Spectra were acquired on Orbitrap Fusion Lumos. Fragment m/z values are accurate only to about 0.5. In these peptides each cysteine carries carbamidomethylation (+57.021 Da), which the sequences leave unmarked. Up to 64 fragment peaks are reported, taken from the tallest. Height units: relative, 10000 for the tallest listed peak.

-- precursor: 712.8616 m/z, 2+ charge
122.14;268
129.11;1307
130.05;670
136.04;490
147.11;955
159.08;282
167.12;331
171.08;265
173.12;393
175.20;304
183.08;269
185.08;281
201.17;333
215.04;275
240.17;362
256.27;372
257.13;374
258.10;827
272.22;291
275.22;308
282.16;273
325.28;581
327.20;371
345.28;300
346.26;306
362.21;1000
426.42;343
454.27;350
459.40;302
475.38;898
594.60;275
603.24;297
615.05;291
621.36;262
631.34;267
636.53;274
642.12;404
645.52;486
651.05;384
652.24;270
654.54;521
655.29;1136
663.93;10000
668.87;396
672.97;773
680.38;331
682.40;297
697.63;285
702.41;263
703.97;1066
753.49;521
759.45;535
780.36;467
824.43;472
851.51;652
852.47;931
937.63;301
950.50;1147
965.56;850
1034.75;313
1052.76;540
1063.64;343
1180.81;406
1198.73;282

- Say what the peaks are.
  129.11 [a1 or y1-H2O], 147.11 [y1], 256.27 [b2], 257.13 [y2-H2O], 258.10 [y2-NH3], 275.22 [y2], 325.28 [b3-H3PO4], 345.28 [y3-NH3], 362.21 [y3], 454.27 [b4-H3PO4], 475.38 [y4], 645.52 [y6], 663.93 [precursor-H3PO4++], 682.40 [b6-H3PO4], 703.97 [precursor-H2O++], 753.49 [b7-H3PO4], 780.36 [b6], 851.51 [b7], 852.47 [b8-H3PO4], 950.50 [b8], 965.56 [b9-H3PO4], 1052.76 [b10-H3PO4], 1063.64 [b9], 1180.81 [b11-H3PO4]

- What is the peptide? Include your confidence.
  RVS[Phospho]EVEAVLSQK (0.90); else AGQNGLES[Phospho]LLSKK (0.05)

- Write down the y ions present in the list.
  y1, y2, y3, y4 and y6.